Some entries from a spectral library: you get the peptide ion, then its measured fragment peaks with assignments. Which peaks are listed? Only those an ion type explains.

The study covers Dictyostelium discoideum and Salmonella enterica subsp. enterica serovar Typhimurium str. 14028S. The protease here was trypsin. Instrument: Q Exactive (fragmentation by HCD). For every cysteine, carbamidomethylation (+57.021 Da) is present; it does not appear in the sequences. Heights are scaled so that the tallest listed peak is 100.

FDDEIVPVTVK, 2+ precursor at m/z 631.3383
(102.05, 4) "immonium E"
(120.08, 100) "immonium F"
(129.10, 17) "y1-H2O"
(130.09, 11) "y1-NH3"
(147.11, 16) "y1"
(173.13, 3) "internal VT-CO"
(183.11, 15) "internal VT-H2O"
(197.13, 4) "internal VP"
(201.12, 31) "internal VT"
(215.14, 3) "internal EI-CO"
(231.06, 3) "internal DD"
(235.11, 32) "a2"
(243.13, 3) "internal EI"
(245.08, 21) "internal DE"
(246.18, 5) "y2"
(263.10, 20) "b2"
(280.16, 6) "internal PVT-H2O"
(298.18, 11) "internal PVT"
(347.23, 17) "y3"
(358.16, 12) "internal DEI"
(360.10, 5) "internal DDE"
(378.13, 27) "b3"
(397.24, 6) "internal VPVT"
(473.19, 4) "internal DDEI"
(479.18, 4) "a4"
(507.17, 11) "b4"
(543.35, 78) "y5"
(642.42, 38) "y6"
(755.50, 10) "y7"
(884.54, 5) "y8"
(999.58, 17) "y9"
(1114.58, 5) "y10"
Reliability: 0.99

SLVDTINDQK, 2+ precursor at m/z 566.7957
(101.07, 4) "immonium Q"
(129.10, 11) "y1-H2O"
(130.09, 5) "y1-NH3"
(147.11, 10) "y1"
(173.13, 100) "a2"
(185.16, 7) "internal LV-CO"
(187.11, 4) "internal VD-CO"
(187.14, 3) "internal TI-CO"
(201.12, 59) "b2"
(213.16, 4) "internal LV"
(215.10, 6) "internal VD"
(215.14, 3) "internal TI"
(217.08, 1) "internal DT"
(228.13, 3) "internal IN"
(244.09, 1) "internal DQ"
(257.16, 4) "y2-H2O"
(258.14, 9) "y2-NH3"
(275.17, 11) "y2"
(298.14, 1) "internal VDT-H2O"
(300.19, 3) "b3"
(316.15, 4) "internal VDT"
(358.13, 3) "internal NDQ"
(390.20, 7) "y3"
(444.20, 1) "internal DTIN"
(487.21, 4) "y4-NH3"
(504.24, 16) "y4"
(617.32, 10) "y5"
(718.37, 17) "y6"
(815.38, 4) "y7-H2O"
(816.37, 4) "y7-NH3"
(833.39, 34) "y7"
(914.45, 3) "y8-H2O"
(932.46, 26) "y8"
Reliability: 0.99